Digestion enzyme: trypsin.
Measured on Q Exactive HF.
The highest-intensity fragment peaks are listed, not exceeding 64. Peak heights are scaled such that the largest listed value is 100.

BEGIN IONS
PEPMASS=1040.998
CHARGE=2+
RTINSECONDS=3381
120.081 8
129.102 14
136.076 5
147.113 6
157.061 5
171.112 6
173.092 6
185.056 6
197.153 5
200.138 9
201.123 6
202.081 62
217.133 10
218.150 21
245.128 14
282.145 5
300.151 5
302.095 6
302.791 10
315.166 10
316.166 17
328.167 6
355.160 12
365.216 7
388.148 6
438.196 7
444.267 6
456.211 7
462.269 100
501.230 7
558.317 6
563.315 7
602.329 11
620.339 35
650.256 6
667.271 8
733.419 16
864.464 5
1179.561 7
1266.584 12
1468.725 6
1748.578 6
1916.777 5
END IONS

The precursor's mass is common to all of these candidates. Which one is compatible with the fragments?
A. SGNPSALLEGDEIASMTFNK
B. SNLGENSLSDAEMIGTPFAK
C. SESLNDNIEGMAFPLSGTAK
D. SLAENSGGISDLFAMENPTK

SNLGENSLSDAEMIGTPFAK, listed as B.

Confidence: 99%
Ion assignments: 120.081 immonium F, 129.102 y1-H2O, 147.113 y1, 171.112 int LG, 185.056 b2-NH3, 200.138 y2-H2O, 201.123 y2-NH3, 202.081 b2, 217.133 int PF-CO, 218.150 y2, 245.128 int PF, 315.166 b3, 316.166 int PFA, 355.160 b4-NH3, 365.216 y3, 462.269 y4, 501.230 b5, 563.315 y5, 602.329 y6-H2O, 620.339 y6, 733.419 y7, 864.464 y8, 1179.561 y11, 1266.584 y12